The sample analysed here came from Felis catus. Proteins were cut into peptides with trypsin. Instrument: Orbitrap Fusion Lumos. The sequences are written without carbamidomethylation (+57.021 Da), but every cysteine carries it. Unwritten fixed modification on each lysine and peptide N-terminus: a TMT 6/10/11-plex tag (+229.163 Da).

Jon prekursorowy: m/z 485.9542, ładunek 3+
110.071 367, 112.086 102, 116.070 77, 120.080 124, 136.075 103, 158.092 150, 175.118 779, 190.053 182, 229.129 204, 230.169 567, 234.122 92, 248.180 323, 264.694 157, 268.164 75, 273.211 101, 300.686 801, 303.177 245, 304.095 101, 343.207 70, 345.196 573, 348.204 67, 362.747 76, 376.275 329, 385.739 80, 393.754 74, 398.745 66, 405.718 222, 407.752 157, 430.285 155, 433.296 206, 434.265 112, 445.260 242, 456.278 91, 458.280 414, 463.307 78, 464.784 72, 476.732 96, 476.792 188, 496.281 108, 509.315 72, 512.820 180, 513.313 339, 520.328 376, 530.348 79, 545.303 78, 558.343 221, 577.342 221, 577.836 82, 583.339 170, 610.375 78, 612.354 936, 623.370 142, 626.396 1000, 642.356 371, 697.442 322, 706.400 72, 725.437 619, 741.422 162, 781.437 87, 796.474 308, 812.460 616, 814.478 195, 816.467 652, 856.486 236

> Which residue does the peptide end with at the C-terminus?
That is arginine (R).

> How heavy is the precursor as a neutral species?
The m/z less the proton mass (1.00728), all multiplied by 3, is 1454.841 Da.

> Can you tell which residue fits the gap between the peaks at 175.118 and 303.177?
Difference 128.059, in line with glutamine (Q) (residue mass 128.059).

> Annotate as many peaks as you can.
112.086 (imm. R-NH3); 158.092 (y1-NH3+); 175.118 (y1+); 230.169 (whole tag); 300.686 (b3++); 303.177 (y2+); 398.745 (b5-H2O++); 407.752 (b5++); 456.278 (b6++); 512.820 (b7++); 545.303 (y4+); 577.342 (b8++); 583.339 (b3-NH3+); 642.356 (y5+); 856.486 (y7+)

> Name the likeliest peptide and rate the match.
RVDLTPLEQR
Match confidence: 99%

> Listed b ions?
b3, b5, b6, b7 and b8.

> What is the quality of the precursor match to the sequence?
By calculation the m/z is 485.9542, which means an error of 0.0 ppm.

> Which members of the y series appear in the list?
y1, y2, y4, y5 and y7.

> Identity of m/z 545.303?
That's y4+ at m/z 545.303, in other words the last 4 residues (LEQR), charge 1+.